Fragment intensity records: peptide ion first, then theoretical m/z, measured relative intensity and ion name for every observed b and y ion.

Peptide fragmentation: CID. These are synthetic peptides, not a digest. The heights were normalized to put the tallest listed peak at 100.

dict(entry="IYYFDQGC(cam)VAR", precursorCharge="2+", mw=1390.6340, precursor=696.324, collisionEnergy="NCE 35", ms2={246.156: (9, "y2"), 277.155: (36, "b2"), 345.224: (10, "y3"), 403.185: (1, "y7(2+)"), 440.218: (25, "b3"), 505.255: (13, "y4"), 558.251: (64, "y9(2+)"), 562.277: (42, "y5"), 587.286: (10, "b4"), 639.782: (19, "y10(2+)"), 690.335: (21, "y6"), 702.313: (2, "b5"), 805.362: (64, "y7"), 830.372: (21, "b6"), 887.393: (4, "b7"), 952.431: (67, "y8"), 1047.424: (6, "b8"), 1115.494: (100, "y9"), 1146.492: (13, "b9"), 1217.530: (12, "b10"), 1278.557: (3, "y10")})

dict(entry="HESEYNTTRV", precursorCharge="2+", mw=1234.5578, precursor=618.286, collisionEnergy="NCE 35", ms2={267.109: (31, "b2"), 274.187: (1, "y2"), 323.627: (1, "b5(2+)"), 354.141: (2, "b3"), 375.235: (2, "y3"), 377.198: (1, "y6(2+)"), 380.648: (1, "b6(2+)"), 431.172: (1, "b7(2+)"), 441.719: (1, "y7(2+)"), 476.283: (5, "y4"), 483.183: (6, "b4"), 485.235: (1, "y8(2+)"), 549.757: (1, "y9(2+)"), 559.747: (28, "b9(2+)"), 590.326: (8, "y5"), 646.247: (4, "b5"), 753.389: (17, "y6"), 760.290: (3, "b6"), 861.337: (2, "b7"), 882.432: (12, "y7"), 962.385: (1, "b8"), 969.464: (100, "y8"), 1098.506: (33, "y9"), 1118.486: (1, "b9")})

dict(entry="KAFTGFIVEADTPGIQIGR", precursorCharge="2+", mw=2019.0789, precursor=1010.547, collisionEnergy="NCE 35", ms2={345.224: (2, "y3"), 347.208: (2, "b3"), 448.255: (2, "b4"), 473.283: (8, "y4"), 497.274: (1, "b9(2+)"), 505.277: (3, "b5"), 514.280: (1, "y10(2+)"), 586.367: (2, "y5"), 590.306: (1, "b11(2+)"), 628.336: (1, "y12(2+)"), 640.830: (1, "b12(2+)"), 643.389: (3, "y6"), 652.345: (10, "b6"), 689.356: (1, "b13(2+)"), 740.441: (56, "y7"), 758.412: (1, "y14(2+)"), 765.429: (28, "b7"), 837.446: (2, "y16(2+)"), 838.438: (1, "b16(2+)"), 841.489: (100, "y8"), 864.498: (27, "b8"), 894.980: (1, "b17(2+)"), 910.981: (2, "y17(2+)"), 923.491: (1, "b18(2+)"), 946.499: (2, "y18(2+)"), 956.516: (30, "y9"), 993.540: (19, "b9"), 1027.553: (35, "y10"), 1064.578: (12, "b10"), 1156.596: (53, "y11"), 1179.604: (53, "b11"), 1255.664: (59, "y12"), 1280.652: (22, "b12"), 1368.748: (29, "y13"), 1377.705: (1, "b13"), 1434.726: (1, "b14"), 1515.817: (7, "y14"), 1547.810: (7, "b15"), 1572.838: (13, "y15"), 1673.886: (9, "y16"), 1675.869: (3, "b16"), 1788.953: (3, "b17"), 1820.954: (2, "y17"), 1845.974: (1, "b18"), 1891.991: (1, "y18")})

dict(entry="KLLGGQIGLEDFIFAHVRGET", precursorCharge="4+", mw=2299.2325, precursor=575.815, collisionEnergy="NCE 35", ms2={178.139: (1, "b3(2+)"), 206.650: (1, "b4(2+)"), 233.458: (1, "y6(3+)"), 235.160: (1, "b5(2+)"), 242.186: (1, "b2"), 249.108: (2, "y2"), 257.137: (1, "y7(3+)"), 281.153: (1, "y5(2+)"), 299.190: (3, "b6(2+)"), 306.130: (1, "y3"), 306.159: (1, "y8(3+)"), 349.683: (1, "y6(2+)"), 355.270: (7, "b3"), 355.732: (7, "b7(2+)"), 384.242: (6, "b8(2+)"), 385.201: (2, "y7(2+)"), 392.877: (1, "y10(3+)"), 412.292: (2, "b4"), 440.784: (7, "b9(2+)"), 458.735: (10, "y8(2+)"), 462.231: (1, "y4"), 469.313: (3, "b5"), 474.233: (3, "y12(3+)"), 505.306: (11, "b10(2+)"), 511.928: (15, "y13(3+)"), 515.277: (6, "y9(2+)"), 561.299: (3, "y5"), 562.819: (6, "b11(2+)"), 568.630: (1, "y15(3+)"), 580.654: (2, "b16(3+)"), 588.812: (5, "y10(2+)"), 597.372: (24, "b6"), 611.316: (1, "y16(3+)"), 613.677: (1, "b17(3+)"), 630.323: (1, "y17(3+)"), 636.353: (1, "b12(2+)"), 646.325: (22, "y11(2+)"), 649.330: (3, "y18(3+)"), 665.711: (1, "b18(3+)"), 684.718: (1, "b19(3+)"), 687.025: (5, "y19(3+)"), 692.895: (1, "b13(2+)"), 698.358: (1, "y6"), 710.456: (54, "b7"), 710.846: (54, "y12(2+)"), 724.720: (3, "y20(3+)"), 727.732: (1, "b20(3+)"), 766.430: (1, "b14(2+)"), 767.388: (49, "y13(2+)"), 767.477: (49, "b8"), 769.395: (3, "y7"), 795.899: (100, "y14(2+)"), 852.441: (14, "y15(2+)"), 870.478: (1, "b16(2+)"), 880.561: (3, "b9"), 916.464: (1, "y8"), 916.471: (1, "y16(2+)"), 973.492: (1, "y18(2+)"), 1009.604: (1, "b10"), 1029.548: (1, "y9"), 1086.576: (1, "y20(2+)"), 1091.094: (1, "b20(2+)"), 1124.631: (1, "b11"), 1176.616: (1, "y10"), 1271.699: (1, "b12")})

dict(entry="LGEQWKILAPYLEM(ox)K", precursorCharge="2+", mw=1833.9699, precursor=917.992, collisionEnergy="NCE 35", ms2={294.148: (6, "y2"), 300.155: (3, "b3"), 423.191: (4, "y3"), 428.214: (7, "b4"), 428.240: (7, "b7(2+)"), 434.218: (1, "y7(2+)"), 520.300: (1, "b9(2+)"), 536.275: (6, "y4"), 547.302: (1, "y9(2+)"), 611.349: (1, "y10(2+)"), 614.293: (18, "b5"), 650.358: (5, "b11(2+)"), 699.338: (3, "y5"), 704.389: (1, "y11(2+)"), 706.900: (1, "b12(2+)"), 742.388: (17, "b6"), 771.422: (2, "b13(2+)"), 796.391: (100, "y6"), 832.939: (2, "y13(2+)"), 855.472: (43, "b7"), 861.450: (5, "y14(2+)"), 867.428: (64, "y7"), 968.556: (57, "b8"), 980.512: (48, "y8"), 1039.594: (97, "b9"), 1093.596: (44, "y9"), 1136.646: (2, "b10"), 1221.691: (24, "y10"), 1299.710: (8, "b11"), 1407.771: (9, "y11"), 1412.794: (12, "b12"), 1535.829: (1, "y12"), 1541.836: (17, "b13"), 1688.872: (1, "b14"), 1721.893: (1, "y14")})

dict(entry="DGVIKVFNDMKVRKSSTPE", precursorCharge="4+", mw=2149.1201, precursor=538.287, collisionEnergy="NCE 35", ms2={173.056: (10, "b2"), 245.113: (51, "y2"), 257.155: (1, "b5(2+)"), 272.124: (42, "b3"), 301.835: (1, "y8(3+)"), 306.689: (2, "b6(2+)"), 324.664: (2, "y6(2+)"), 344.533: (2, "y9(3+)"), 346.161: (2, "y3"), 380.224: (1, "b7(2+)"), 385.208: (7, "b4"), 402.714: (4, "y7(2+)"), 416.553: (2, "b11(3+)"), 426.555: (11, "y11(3+)"), 433.193: (2, "y4"), 437.245: (1, "b8(2+)"), 449.576: (4, "b12(3+)"), 452.248: (10, "y8(2+)"), 464.570: (19, "y12(3+)"), 494.759: (13, "b9(2+)"), 501.610: (23, "b13(3+)"), 513.303: (24, "b5"), 513.593: (24, "y13(3+)"), 516.296: (22, "y9(2+)"), 520.225: (25, "y5"), 544.308: (2, "b14(3+)"), 546.615: (13, "y14(3+)"), 560.279: (6, "b10(2+)"), 573.319: (11, "b15(3+)"), 581.816: (30, "y10(2+)"), 602.329: (13, "b16(3+)"), 612.372: (44, "b6"), 624.326: (31, "b11(2+)"), 639.330: (46, "y11(2+)"), 648.320: (24, "y6"), 668.363: (35, "b18(3+)"), 673.860: (33, "b12(2+)"), 679.038: (67, "y18(3+)"), 696.351: (61, "y12(2+)"), 751.911: (5, "b13(2+)"), 759.440: (7, "b7"), 769.885: (42, "y13(2+)"), 804.421: (1, "y7"), 819.419: (100, "y14(2+)"), 859.475: (2, "b15(2+)"), 873.483: (8, "b8"), 883.467: (12, "y15(2+)"), 902.991: (1, "b16(2+)"), 903.489: (1, "y8"), 953.514: (2, "b17(2+)"), 988.510: (19, "b9"), 989.543: (10, "y17(2+)"), 1031.584: (1, "y9"), 1119.550: (1, "b10"), 1391.695: (1, "y12"), 1502.815: (1, "b13")})

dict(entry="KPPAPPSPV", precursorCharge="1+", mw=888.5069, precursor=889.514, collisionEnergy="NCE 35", ms2={302.171: (1, "y3"), 323.208: (2, "b3"), 394.245: (5, "b4"), 399.224: (3, "y4"), 491.298: (1, "b5"), 496.277: (100, "y5"), 567.314: (4, "y6"), 588.350: (1, "b6"), 664.366: (12, "y7"), 675.382: (11, "b7"), 761.419: (81, "y8"), 772.435: (24, "b8")})

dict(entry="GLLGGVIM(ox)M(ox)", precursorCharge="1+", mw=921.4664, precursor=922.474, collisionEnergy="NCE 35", ms2={284.197: (2, "b3"), 313.089: (40, "y2"), 341.218: (1, "b4"), 398.240: (1, "b5"), 426.173: (86, "y3"), 497.308: (36, "b6"), 525.241: (6, "y4"), 582.263: (36, "y5"), 610.392: (65, "b7"), 639.284: (80, "y6"), 752.368: (72, "y7"), 757.428: (100, "b8"), 865.452: (2, "y8")})

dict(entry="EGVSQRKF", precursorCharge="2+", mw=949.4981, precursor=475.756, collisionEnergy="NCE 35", ms2={166.086: (11, "y1"), 187.071: (14, "b2"), 286.140: (12, "b3"), 289.674: (2, "y4(2+)"), 294.181: (5, "y2"), 329.169: (5, "b6(2+)"), 333.190: (29, "y5(2+)"), 373.172: (1, "b4"), 382.724: (24, "y6(2+)"), 393.217: (67, "b7(2+)"), 411.235: (100, "y7(2+)"), 450.282: (13, "y3"), 501.230: (5, "b5"), 578.341: (14, "y4"), 657.331: (5, "b6"), 665.373: (53, "y5"), 764.441: (1, "y6"), 785.426: (8, "b7"), 821.463: (2, "y7")})

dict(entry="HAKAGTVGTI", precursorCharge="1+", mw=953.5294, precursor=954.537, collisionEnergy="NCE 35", ms2={337.198: (6, "b3"), 389.239: (1, "y4"), 408.235: (5, "b4"), 465.257: (8, "b5"), 547.309: (1, "y6"), 566.305: (14, "b6"), 618.346: (6, "y7"), 665.373: (100, "b7"), 722.394: (23, "b8"), 746.441: (98, "y8"), 817.478: (35, "y9"), 823.442: (70, "b9")})